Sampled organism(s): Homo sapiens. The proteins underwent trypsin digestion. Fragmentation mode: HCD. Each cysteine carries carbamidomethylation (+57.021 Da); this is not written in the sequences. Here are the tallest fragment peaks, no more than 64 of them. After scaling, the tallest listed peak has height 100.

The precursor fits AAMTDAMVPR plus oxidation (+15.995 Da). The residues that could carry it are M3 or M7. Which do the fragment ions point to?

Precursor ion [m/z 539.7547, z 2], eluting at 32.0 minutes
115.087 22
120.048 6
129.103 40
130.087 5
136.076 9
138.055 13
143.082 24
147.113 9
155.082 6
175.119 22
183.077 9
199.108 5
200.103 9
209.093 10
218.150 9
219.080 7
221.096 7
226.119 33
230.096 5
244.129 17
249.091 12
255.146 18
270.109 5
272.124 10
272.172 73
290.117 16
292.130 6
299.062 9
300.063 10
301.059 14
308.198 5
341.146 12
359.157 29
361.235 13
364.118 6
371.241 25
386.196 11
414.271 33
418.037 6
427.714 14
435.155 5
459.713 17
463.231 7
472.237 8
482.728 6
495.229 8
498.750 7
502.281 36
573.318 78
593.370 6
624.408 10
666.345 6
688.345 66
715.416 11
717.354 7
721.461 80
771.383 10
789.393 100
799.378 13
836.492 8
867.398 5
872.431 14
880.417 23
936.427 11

A modification at M3 accounts for y5 at 573.318, y6 at 688.345 and y7 at 789.393, whereas one at M7 does not. Result: site M3, AAM[Oxidation]TDAMVPR.

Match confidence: 99%
Interpreted peaks:
m/z 115.087: a2
m/z 143.082: b2
m/z 175.119: y1
m/z 219.080: int(AM[Oxidation])
m/z 221.096: int(M[Oxidation]T-CO)
m/z 226.119: b3-CH4SO
m/z 249.091: int(M[Oxidation]T)
m/z 255.146: y2-NH3
m/z 272.172: y2
m/z 290.117: b3
m/z 364.118: int(M[Oxidation]TD)
m/z 371.241: y3
m/z 386.196: y7-H2O++
m/z 435.155: int(AM[Oxidation]TD)
m/z 459.713: y8-H2O++
m/z 495.229: y9-H2O++
m/z 502.281: y4
m/z 573.318: y5
m/z 688.345: y6
m/z 771.383: y7-H2O
m/z 789.393: y7
m/z 872.431: y8-CH4SO
m/z 936.427: y8